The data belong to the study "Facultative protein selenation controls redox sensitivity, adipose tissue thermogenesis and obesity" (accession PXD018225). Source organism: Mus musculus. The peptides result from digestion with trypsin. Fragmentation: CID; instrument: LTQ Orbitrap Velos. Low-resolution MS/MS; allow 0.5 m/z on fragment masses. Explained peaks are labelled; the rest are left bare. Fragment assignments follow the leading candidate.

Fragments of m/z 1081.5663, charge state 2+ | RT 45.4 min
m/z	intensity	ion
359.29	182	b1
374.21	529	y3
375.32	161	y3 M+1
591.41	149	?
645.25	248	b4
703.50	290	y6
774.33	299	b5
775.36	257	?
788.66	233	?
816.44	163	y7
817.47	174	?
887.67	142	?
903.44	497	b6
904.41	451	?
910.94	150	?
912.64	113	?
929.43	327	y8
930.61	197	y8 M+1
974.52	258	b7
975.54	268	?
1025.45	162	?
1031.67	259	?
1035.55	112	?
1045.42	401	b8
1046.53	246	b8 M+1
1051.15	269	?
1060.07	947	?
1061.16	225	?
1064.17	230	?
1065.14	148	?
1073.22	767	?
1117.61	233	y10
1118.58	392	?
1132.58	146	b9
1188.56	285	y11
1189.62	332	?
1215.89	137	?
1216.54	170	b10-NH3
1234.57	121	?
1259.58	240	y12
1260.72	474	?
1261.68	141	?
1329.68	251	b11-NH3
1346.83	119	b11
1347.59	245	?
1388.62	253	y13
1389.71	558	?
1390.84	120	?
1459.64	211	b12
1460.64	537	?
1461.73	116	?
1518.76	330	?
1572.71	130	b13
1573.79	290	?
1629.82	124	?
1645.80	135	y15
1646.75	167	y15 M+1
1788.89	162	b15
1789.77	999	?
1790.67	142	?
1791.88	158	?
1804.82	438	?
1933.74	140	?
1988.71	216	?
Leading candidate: (tmt)-EGTQEEAASTLLLTDAQR
Confidence: confident
Chemical formula: C87[13C]4H153N24[15N]O35
Monoisotopic mass: 2161.1065 Da
Mass error: +5.3 ppm
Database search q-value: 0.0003
Neutral mass: 2161.118 Da